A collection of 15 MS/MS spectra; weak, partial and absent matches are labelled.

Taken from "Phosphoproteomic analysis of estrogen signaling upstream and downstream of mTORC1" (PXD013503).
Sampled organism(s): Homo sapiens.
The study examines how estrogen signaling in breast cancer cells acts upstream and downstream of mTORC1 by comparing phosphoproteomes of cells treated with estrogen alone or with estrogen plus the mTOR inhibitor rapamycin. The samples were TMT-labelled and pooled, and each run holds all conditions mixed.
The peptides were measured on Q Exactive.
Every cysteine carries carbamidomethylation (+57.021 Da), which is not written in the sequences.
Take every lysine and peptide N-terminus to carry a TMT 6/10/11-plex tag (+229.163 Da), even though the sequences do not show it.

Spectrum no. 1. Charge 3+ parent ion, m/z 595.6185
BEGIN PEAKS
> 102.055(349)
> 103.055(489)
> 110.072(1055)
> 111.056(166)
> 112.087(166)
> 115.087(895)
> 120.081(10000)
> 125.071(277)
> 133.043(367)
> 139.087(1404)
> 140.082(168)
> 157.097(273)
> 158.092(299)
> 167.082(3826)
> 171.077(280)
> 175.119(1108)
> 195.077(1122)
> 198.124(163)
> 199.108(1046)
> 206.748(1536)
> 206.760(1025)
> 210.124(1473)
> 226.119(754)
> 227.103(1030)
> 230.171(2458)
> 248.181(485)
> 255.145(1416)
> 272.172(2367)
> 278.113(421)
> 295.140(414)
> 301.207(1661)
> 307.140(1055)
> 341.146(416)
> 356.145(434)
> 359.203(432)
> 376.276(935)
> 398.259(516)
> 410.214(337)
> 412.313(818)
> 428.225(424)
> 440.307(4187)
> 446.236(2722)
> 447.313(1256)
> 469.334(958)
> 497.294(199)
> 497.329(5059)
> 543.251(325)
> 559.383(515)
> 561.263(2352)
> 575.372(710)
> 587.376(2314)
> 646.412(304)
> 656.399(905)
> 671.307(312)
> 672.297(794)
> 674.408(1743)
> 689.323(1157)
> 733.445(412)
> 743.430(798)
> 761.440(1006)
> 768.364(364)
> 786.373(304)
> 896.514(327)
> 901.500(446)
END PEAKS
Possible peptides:
1) PLFSSAS(+79.97)PQDSSPR (prob. 95%)
Elemental formula: C71[13C]4H119N19[15N]O28P | Organism: Homo sapiens | Order not shown by the fragments: P1-L2, A6-S7
Annotated peaks:
y1	175.119
y2	272.172
y3	359.203
y4	446.236
y5	561.263
y6	689.323
y7	786.373
b2	440.307
b3	587.376
b4	674.408
b5	761.440
y1-NH3	158.092
y2-NH3	255.145
y4-H2O	428.225
y5-H2O	543.251
y6-H2O	671.307
y6-NH3	672.297
y7-H2O	768.364
b4-H2O	656.399
b5-H2O	743.430
b7-H3PO4	901.500
a2	412.313
a3	559.383
a4	646.412
a5	733.445
int(PQ-CO)	198.124
int(PQ)	226.119
int(PQD)	341.146
immonium R-NH3	112.087
immonium F	120.081
whole tag	230.171

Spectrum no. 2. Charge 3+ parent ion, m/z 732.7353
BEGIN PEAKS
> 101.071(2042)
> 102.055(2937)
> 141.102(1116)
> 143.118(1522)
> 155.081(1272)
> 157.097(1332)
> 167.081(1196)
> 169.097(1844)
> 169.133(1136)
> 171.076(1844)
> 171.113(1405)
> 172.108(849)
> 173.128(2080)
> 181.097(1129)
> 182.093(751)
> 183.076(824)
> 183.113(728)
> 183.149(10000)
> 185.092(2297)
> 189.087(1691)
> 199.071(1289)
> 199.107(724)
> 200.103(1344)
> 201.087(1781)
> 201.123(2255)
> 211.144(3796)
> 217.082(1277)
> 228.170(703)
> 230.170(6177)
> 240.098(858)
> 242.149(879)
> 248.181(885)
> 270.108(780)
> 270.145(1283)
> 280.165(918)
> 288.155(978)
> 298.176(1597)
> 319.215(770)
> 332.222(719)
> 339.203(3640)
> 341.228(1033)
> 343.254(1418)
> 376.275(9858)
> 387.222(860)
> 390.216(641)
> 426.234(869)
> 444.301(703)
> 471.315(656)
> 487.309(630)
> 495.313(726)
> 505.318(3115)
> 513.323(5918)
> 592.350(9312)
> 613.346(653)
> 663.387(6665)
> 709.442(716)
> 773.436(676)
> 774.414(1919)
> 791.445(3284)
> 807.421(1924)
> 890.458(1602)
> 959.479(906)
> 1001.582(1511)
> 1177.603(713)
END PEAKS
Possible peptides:
1) LTS(+79.97)PVTSISPIQASEK (prob. 98%)
Elemental formula: C88[13C]8H165N20[15N]2O33P | Organism: Homo sapiens | Order not shown by the fragments: S3-V5, T6-S9, P10-I11
Annotated peaks:
y1	376.275
y2	505.318
y3	592.350
y4	663.387
y5	791.445
y7	1001.582
b1	343.254
b2	444.301
b5	807.421
y2-H2O	487.309
y5-H2O	773.436
y5-NH3	774.414
y5-H2O(2+)	387.222
b3-H3PO4	513.323
b5-H3PO4	709.442
b6-H2O	890.458
b9-H2O	1177.603
int(SP-CO)	157.097
int(SP-H2O)	167.081
int(TS-H2O)	171.076
int(QA-CO)	172.108
int(VT-CO)	173.128
int(VT-H2O)	183.113
int(PI-CO)	183.149
int(SP)	185.092
int(TS)	189.087
int(SE-H2O)	199.071
int(QA)	200.103
int(VT)	201.123
int(PI)	211.144
int(SE)	217.082
int(IQ)	242.149
int(VTS-H2O)	270.145
int(PVT-H2O)	280.165
int(VTS)	288.155
int(PVT)	298.176
int(PIQ)	339.203
int(SPIQ)	426.234
immonium Q	101.071
immonium E	102.055
whole tag	230.170

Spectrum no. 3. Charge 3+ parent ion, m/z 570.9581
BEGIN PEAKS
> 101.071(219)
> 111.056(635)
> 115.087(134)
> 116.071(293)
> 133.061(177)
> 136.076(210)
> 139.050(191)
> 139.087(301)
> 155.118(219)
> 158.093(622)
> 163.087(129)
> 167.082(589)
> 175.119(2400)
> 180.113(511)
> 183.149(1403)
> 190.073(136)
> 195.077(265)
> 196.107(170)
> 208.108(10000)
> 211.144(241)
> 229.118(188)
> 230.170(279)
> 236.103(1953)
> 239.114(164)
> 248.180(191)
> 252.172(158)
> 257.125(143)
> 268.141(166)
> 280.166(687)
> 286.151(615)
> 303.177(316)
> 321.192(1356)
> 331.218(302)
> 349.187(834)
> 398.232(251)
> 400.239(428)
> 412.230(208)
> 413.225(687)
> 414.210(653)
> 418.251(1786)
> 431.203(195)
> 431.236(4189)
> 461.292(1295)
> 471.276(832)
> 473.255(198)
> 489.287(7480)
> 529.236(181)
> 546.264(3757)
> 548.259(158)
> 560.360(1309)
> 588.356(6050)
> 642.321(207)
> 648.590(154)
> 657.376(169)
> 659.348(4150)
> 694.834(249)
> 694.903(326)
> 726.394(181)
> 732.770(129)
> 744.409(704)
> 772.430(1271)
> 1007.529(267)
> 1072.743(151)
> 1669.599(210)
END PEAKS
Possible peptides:
1) TSAVSS(+79.97)PLLDQQR (prob. 85%)
2) TSAVS(+79.97)SPLLDQQR (prob. 15%)
Elemental formula: C66[13C]4H121N19[15N]O27P | Organism: Homo sapiens | Order not shown by the fragments: S5-P7
Annotated peaks, taking the likeliest candidate:
y1	175.119
y2	303.177
y3	431.236
y4	546.264
y5	659.348
y6	772.430
b1	331.218
b2	418.251
b3	489.287
b4	588.356
y1-NH3	158.093
y2-NH3	286.151
y3-H2O	413.225
y3-NH3	414.210
y4-NH3	529.236
y5-NH3	642.321
b2-H2O	400.239
b3-H2O	471.276
b5-H2O	657.376
b6-H3PO4	744.409
a3	461.292
a4	560.360
int(PL-CO)	183.149
int(PL)	211.144
int(LD)	229.118
int(QQ)	257.125
immonium Q	101.071
whole tag	230.170

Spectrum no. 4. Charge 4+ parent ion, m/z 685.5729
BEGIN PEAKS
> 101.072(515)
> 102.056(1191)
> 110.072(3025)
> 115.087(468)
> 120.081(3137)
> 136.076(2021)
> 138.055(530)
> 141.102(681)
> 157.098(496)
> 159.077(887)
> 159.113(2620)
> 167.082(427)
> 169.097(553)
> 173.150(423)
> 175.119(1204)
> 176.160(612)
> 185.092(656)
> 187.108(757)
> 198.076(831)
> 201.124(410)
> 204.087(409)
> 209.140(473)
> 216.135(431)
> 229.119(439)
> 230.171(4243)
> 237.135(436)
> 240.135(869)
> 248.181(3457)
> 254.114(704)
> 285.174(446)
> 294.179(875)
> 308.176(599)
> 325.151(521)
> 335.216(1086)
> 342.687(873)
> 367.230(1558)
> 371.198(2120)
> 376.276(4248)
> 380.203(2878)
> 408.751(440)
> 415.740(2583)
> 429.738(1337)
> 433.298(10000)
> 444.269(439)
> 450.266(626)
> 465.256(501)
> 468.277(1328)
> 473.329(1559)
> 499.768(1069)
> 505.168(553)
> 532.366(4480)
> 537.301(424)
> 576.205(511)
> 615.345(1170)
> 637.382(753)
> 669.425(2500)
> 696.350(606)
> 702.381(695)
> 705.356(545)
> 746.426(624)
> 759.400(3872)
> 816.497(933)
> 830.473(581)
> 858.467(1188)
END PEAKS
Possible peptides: no confident match

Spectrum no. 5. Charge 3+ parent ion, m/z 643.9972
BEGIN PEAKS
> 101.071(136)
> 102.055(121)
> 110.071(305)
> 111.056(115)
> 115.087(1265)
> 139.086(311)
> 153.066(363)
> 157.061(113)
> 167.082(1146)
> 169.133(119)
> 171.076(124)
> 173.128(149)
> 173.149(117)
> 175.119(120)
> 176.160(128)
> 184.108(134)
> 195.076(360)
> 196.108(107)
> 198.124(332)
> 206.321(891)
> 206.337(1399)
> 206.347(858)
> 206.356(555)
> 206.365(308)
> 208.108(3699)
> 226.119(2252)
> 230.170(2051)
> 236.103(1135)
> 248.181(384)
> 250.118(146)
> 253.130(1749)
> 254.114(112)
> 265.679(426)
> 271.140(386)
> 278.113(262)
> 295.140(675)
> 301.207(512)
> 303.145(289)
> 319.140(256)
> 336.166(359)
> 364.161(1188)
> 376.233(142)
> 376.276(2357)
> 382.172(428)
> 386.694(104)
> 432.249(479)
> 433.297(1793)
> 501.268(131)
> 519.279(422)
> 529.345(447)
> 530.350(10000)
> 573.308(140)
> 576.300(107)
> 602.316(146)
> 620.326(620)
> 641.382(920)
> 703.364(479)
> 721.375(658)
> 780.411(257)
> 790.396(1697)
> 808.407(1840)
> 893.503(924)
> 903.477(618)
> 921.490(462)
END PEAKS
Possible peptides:
1) AMSTTSISS(+79.97)PQPGK (prob. 80%)
2) AMSTTSIS(+79.97)SPQPGK (prob. 15%)
Organism: Homo sapiens
Annotated peaks, taking the likeliest candidate:
y1	376.276
y2	433.297
y3	530.350
y3(2+)	265.679
b1	301.207
b2	432.249
b3	519.279
b4	620.326
b5	721.375
b6	808.407
b7	921.490
y4-NH3	641.382
b3-H2O	501.268
b4-H2O	602.316
b5-H2O	703.364
b6-H2O	790.396
b7-H2O	903.477
a6	780.411
a7	893.503
int(PQ-CO)	198.124
int(PQ)	226.119
immonium Q	101.071
whole tag	230.170

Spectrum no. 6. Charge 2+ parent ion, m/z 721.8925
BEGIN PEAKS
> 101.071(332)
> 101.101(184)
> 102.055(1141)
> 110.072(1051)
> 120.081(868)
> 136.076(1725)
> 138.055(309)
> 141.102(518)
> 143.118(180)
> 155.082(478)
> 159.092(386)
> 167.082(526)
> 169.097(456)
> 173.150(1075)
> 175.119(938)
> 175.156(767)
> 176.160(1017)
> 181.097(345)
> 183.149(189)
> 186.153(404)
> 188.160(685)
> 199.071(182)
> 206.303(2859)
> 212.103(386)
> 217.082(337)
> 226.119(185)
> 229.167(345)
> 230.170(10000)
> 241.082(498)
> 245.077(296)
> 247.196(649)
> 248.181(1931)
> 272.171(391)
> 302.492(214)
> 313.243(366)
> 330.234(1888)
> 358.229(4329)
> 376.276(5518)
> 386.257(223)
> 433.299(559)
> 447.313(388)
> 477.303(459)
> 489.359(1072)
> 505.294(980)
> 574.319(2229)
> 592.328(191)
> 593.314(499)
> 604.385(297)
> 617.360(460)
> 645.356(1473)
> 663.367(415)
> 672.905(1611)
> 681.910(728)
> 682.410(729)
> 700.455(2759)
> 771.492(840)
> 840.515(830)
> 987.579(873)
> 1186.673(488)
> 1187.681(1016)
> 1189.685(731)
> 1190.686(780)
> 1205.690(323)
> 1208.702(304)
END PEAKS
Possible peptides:
1) QFS(+79.97)APNLK (prob. 99%)
Elemental formula: C57[13C]8H106N13[15N]2O19P | Order not shown by the fragments: P5-N6
Annotated peaks:
y1	376.276
y2	489.359
y4	700.455
y5	771.492
b1	358.229
b2	505.294
y6-H3PO4	840.515
y7-H3PO4	987.579
b3-H3PO4	574.319
b4-H3PO4	645.356
a1	330.234
a2	477.303
prec-H3PO4(2+)	672.905
immonium Q	101.071
immonium F	120.081
whole tag	230.170

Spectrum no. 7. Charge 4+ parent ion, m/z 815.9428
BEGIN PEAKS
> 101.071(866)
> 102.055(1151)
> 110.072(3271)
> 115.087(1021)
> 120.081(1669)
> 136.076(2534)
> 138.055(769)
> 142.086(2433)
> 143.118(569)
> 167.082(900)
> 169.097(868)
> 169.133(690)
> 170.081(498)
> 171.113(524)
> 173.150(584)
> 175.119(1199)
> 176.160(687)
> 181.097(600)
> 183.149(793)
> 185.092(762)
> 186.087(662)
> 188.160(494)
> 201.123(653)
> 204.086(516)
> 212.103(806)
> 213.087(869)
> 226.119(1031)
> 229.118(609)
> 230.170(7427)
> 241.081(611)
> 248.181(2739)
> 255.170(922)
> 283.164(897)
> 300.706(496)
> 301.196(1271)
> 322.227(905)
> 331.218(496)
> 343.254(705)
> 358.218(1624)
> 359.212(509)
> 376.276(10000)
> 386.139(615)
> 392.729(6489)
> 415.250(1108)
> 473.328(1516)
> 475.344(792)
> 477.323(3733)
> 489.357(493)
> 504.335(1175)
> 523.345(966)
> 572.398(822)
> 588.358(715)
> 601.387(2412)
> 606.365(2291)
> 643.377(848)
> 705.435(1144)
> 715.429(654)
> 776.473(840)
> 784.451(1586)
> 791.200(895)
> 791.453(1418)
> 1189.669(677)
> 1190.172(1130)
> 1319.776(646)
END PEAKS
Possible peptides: not identified

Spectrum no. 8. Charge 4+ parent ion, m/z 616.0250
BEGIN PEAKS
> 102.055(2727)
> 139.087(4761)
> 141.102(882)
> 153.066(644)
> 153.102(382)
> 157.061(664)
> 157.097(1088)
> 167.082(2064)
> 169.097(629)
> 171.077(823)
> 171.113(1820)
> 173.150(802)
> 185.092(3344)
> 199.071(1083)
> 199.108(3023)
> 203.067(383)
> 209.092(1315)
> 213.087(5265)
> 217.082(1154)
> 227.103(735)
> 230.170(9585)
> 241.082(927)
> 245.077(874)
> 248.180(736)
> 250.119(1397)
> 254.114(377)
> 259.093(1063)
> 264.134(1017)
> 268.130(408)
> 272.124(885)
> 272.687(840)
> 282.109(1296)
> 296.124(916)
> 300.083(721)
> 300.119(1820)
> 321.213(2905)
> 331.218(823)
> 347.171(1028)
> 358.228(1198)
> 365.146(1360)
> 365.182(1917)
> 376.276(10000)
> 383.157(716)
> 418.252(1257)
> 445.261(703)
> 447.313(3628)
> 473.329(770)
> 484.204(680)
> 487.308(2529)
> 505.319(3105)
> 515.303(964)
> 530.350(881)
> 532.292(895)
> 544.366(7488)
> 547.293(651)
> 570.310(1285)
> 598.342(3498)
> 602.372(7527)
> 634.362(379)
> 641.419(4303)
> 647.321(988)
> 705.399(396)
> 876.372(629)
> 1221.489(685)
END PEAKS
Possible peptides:
1) QSSDS(+79.97)CSEEPDSTTPPAK (prob. 65%)
2) QSSDSCS(+79.97)EEPDSTTPPAK (prob. 15%)
3) QSSDSCSEEPDSTT(+79.97)PPAK (prob. 5%)
4) QSSDSCSEEPDS(+79.97)TTPPAK (prob. 5%)
Organism: Homo sapiens
Annotated peaks, taking the likeliest candidate:
y1	376.276
y2	447.313
y3	544.366
y3(2+)	272.687
y4	641.419
y4(2+)	321.213
b1	358.228
b2	445.261
b3	532.292
b4	647.321
b6-H3PO4	876.372
b9-H3PO4	1221.489
int(PDS-H2O)	282.109
int(PDS)	300.119
immonium E	102.055
whole tag	230.170

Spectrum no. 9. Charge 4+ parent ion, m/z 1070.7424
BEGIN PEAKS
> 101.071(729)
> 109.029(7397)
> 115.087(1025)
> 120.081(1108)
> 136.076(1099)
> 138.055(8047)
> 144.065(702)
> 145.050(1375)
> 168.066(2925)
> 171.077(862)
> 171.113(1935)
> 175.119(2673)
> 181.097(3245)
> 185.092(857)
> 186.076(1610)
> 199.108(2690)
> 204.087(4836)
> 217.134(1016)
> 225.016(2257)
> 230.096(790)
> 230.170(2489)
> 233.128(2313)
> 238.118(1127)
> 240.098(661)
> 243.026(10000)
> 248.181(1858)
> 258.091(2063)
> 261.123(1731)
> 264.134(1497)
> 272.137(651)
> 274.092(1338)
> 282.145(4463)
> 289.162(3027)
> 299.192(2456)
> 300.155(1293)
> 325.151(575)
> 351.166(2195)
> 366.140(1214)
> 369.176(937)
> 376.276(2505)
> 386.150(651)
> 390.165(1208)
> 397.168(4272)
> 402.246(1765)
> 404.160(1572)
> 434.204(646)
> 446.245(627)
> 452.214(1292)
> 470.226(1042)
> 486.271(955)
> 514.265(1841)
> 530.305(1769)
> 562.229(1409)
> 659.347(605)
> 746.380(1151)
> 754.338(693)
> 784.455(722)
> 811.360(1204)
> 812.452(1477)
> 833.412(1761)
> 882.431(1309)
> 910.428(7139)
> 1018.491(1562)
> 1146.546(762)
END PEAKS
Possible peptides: no peptide assigned

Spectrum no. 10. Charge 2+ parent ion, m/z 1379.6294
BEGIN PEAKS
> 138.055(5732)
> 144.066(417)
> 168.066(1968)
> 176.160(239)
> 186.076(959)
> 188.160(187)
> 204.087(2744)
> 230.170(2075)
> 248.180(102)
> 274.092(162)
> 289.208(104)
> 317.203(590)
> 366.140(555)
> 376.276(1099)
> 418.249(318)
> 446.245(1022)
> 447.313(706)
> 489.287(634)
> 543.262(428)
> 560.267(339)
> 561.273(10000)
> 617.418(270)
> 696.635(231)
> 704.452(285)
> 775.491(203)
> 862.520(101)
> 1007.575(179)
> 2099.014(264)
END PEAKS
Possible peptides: none found

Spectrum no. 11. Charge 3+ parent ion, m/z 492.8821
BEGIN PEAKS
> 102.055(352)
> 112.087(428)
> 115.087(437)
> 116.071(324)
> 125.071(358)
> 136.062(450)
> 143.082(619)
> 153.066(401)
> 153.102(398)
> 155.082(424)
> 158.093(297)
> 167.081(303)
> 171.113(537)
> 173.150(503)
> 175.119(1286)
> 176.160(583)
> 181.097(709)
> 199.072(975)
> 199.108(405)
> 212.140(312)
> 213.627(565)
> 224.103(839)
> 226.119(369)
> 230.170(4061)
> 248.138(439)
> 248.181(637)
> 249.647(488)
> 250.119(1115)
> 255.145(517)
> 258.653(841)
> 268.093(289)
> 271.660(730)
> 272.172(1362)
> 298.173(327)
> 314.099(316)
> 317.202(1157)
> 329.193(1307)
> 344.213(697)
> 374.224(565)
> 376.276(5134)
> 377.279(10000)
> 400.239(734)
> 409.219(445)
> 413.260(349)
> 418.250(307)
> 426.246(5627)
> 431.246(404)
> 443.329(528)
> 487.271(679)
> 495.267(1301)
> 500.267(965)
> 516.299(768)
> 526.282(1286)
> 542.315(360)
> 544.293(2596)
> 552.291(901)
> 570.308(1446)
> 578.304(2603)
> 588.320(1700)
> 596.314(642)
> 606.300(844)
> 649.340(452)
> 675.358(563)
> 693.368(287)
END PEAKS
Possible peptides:
1) STST(+79.97)PTS(+79.97)PGPR (prob. 60%)
2) STS(+79.97)TPTS(+79.97)PGPR (prob. 35%)
Organism: Homo sapiens
Annotated peaks, taking the likeliest candidate:
y1	175.119
y2	272.172
y3	329.193
y4	426.246
y4(2+)	213.627
b1	317.202
b2	418.250
y1-NH3	158.093
y2-NH3	255.145
y4-NH3	409.219
y5-H3PO4	495.267
y5-H3PO4(2+)	248.138
y6-H3PO4	596.314
y7-H3PO4	693.368
b2-H2O	400.239
b3-H2O	487.271
b4-H3PO4	588.320
immonium R-NH3	112.087
whole tag	230.170

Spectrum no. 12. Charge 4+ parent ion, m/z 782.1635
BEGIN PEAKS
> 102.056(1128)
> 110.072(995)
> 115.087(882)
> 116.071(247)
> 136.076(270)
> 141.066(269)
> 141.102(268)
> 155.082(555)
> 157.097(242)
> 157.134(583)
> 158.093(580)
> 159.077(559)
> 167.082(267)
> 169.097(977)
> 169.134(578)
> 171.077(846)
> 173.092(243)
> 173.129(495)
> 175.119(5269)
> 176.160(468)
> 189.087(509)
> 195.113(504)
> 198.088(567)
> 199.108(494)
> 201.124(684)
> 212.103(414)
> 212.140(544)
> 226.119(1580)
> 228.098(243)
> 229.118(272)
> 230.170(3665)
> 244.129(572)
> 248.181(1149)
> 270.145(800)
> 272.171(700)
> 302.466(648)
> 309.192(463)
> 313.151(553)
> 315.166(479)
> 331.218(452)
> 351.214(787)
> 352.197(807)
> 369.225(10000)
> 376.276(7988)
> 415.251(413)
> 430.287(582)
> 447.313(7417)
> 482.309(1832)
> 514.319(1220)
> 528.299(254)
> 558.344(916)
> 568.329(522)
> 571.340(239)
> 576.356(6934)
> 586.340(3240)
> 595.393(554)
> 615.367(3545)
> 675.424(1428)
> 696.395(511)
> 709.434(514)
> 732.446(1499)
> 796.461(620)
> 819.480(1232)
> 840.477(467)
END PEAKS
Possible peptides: not identified

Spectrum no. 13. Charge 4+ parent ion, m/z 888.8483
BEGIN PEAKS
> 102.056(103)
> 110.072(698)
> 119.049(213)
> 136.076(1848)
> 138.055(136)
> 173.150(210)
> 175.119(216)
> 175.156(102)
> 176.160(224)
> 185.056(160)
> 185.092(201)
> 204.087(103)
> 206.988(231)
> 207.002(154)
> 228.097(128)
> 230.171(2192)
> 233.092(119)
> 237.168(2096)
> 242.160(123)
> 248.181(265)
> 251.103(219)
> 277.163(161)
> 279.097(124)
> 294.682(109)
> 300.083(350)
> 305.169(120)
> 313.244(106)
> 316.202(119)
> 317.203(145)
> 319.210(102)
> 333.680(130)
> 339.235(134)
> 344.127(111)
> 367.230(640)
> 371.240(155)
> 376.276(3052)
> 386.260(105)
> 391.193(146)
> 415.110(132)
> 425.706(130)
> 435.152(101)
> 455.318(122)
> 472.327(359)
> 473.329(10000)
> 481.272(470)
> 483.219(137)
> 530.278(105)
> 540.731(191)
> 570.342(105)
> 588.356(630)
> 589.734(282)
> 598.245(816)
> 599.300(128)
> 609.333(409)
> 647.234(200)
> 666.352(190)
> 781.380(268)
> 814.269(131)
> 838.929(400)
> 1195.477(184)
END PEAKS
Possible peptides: unidentified

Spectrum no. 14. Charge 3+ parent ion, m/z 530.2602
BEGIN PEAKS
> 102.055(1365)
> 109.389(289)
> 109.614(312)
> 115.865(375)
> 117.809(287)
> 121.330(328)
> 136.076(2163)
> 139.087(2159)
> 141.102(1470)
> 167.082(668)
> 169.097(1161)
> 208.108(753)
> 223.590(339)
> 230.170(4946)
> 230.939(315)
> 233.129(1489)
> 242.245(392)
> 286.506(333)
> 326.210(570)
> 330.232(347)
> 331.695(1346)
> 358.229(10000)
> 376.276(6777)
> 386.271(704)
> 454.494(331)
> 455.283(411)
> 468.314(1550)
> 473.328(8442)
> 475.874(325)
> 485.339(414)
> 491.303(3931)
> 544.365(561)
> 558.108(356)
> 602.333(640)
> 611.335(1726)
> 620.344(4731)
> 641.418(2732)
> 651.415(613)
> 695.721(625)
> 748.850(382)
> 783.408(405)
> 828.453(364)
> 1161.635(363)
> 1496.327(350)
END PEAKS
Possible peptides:
1) QPSS(+79.97)PYEDK (prob. 75%)
2) QPS(+79.97)SPYEDK (prob. 20%)
Organism: Homo sapiens
Annotated peaks, taking the likeliest candidate:
y1	376.276
y2	491.303
y3	620.344
y4	783.408
b1	358.229
b2	455.283
y3-H2O	602.333
b4-H3PO4	611.335
a1	330.232
immonium E	102.055
immonium Y	136.076
whole tag	230.170

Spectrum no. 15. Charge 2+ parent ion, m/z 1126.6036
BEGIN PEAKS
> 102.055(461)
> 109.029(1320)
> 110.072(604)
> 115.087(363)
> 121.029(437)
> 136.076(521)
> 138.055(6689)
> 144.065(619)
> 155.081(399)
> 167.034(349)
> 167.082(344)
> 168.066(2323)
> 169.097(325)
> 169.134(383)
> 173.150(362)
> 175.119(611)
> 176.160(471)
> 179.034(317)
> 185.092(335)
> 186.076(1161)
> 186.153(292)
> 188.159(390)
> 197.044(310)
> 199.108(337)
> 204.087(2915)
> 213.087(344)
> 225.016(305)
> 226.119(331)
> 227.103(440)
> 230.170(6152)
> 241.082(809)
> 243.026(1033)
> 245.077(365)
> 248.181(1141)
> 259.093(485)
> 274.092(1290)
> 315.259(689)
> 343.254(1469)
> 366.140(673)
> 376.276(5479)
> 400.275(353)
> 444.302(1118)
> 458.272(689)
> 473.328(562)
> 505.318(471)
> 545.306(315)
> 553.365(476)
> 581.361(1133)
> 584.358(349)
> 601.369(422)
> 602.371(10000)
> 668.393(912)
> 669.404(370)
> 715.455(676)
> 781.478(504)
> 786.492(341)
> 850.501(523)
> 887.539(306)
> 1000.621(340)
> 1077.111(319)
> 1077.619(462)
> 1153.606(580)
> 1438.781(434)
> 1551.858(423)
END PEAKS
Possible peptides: no peptide assigned